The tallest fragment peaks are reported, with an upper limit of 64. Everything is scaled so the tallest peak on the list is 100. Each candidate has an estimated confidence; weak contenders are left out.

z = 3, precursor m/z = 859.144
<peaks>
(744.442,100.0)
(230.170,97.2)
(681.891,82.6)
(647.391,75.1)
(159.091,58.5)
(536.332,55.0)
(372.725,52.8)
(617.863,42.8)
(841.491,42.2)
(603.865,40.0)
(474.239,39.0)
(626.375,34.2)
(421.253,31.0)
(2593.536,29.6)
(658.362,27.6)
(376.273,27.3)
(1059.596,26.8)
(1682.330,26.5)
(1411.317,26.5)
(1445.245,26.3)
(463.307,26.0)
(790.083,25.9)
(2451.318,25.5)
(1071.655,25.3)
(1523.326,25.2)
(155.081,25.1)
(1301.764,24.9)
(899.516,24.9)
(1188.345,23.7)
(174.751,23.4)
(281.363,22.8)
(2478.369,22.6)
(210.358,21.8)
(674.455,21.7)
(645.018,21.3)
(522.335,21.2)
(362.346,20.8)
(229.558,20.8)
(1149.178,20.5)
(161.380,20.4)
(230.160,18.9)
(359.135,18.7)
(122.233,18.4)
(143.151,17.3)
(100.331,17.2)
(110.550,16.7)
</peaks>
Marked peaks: {"376.273": "y1", "463.307": "y2", "647.391": "y4", "744.442": "y5", "372.725": "y5 2+", "841.491": "y6", "421.253": "y6 2+", "674.455": "b2", "1071.655": "b6", "536.332": "b6 2+", "617.863": "b7 2+", "681.891": "b8 2+", "155.081": "internal GP", "159.091": "Imm-W", "230.170": "whole tag"}
Candidate sequences: {"[+229.1629]-SK[+229.1629]PTAQYQWEGPPPSSK[+229.1629]": 0.99}
Calculated monoisotopic mass: 2574.4051 Da
Matched intensity: 50%
Bond coverage: 9 of 16
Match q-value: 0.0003

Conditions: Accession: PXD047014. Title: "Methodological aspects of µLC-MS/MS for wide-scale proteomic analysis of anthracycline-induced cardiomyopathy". Sample: Oryctolagus cuniculus. The study tests whether microflow LC-MS/MS can replace nanoflow LC-MS/MS for deep TMT-based proteomics, applied to rabbit left ventricular myocardium from severe daunorubicin-induced cardiomyopathy. Three daunorubicin-treated and three saline control rabbits were TMT-labelled, pooled, and analysed after 1D or 2D (high-pH fractionation) separation. Sample conditions: strain: New Zealand White; material: left ventricular myocardium; tmt channels: daunorubicin-treated and saline control, 3 animals each. Protease: trypsin. The measurements used Q Exactive as the mass spectrometer and HCD for fragmentation.